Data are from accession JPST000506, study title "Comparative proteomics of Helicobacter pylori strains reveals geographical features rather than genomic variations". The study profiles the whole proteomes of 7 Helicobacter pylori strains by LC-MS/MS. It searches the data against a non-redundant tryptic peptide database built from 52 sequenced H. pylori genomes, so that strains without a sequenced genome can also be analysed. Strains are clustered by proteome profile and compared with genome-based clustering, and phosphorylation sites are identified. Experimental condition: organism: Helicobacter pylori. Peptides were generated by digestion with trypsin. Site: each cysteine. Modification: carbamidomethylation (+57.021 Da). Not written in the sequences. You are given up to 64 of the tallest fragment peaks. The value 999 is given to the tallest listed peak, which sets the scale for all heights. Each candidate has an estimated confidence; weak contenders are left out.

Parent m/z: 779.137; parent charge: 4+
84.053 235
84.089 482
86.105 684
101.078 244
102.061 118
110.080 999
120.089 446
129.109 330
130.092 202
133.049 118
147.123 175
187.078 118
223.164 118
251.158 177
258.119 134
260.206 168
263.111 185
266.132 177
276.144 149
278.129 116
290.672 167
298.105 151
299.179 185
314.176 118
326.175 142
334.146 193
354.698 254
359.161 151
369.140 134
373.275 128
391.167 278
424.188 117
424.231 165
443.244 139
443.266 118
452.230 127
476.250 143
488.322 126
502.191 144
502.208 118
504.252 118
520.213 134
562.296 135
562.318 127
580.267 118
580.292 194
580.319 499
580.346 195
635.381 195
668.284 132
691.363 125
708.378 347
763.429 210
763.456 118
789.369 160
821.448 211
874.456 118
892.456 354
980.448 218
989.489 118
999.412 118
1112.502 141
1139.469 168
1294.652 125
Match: KGVSAHQITTGEACHLEASMIEGAFDLLK
Certainty: 90%
Alternatives: none found
PTMs: only the fixed ones; Molecular formula: C134H217N37O44S2; Calculated mass: 3112.5322 Da; Intensity explained: 21%; Taxon: Helicobacter pylori; Order taken from the database: K1-A5, T9-H15, L16-E17, A18-S19, M20-E22, G23-A24, F25-D26, L27-K29
Peak annotations:
84.053 235 ?
84.089 482 ?
86.105 684 ?
101.078 244 ?
102.061 118 ?
110.080 999 ?
120.089 446 ?
129.109 330 ?
130.092 202 ?
133.049 118 ?
147.123 175 ?
187.078 118 ?
223.164 118 ?
251.158 177 ?
258.119 134 ?
260.206 168 ?
263.111 185 ?
266.132 177 ?
276.144 149 ?
278.129 116 ?
290.672 167 ?
298.105 151 ?
299.179 185 ?
314.176 118 ?
326.175 142 ?
334.146 193 ?
354.698 254 b7++
359.161 151 ?
369.140 134 ?
373.275 128 y3
391.167 278 ?
424.188 117 ?
424.231 165 ?
443.244 139 ?
443.266 118 b5
452.230 127 ?
476.250 143 ?
488.322 126 ?
502.191 144 ?
502.208 118 ?
504.252 118 ?
520.213 134 ?
562.296 135 ?
562.318 127 b6-H2O
580.267 118 ?
580.292 194 ?
580.319 499 b6
580.346 195 ?
635.381 195 y5
668.284 132 ?
691.363 125 b7-NH3
708.378 347 b7
763.429 210 y7
763.456 118 ?
789.369 160 b15++
821.448 211 b8
874.456 118 y8-H2O
892.456 354 ?
980.448 218 ?
989.489 118 b19++
999.412 118 ?
1112.502 141 ?
1139.469 168 ?
1294.652 125 y12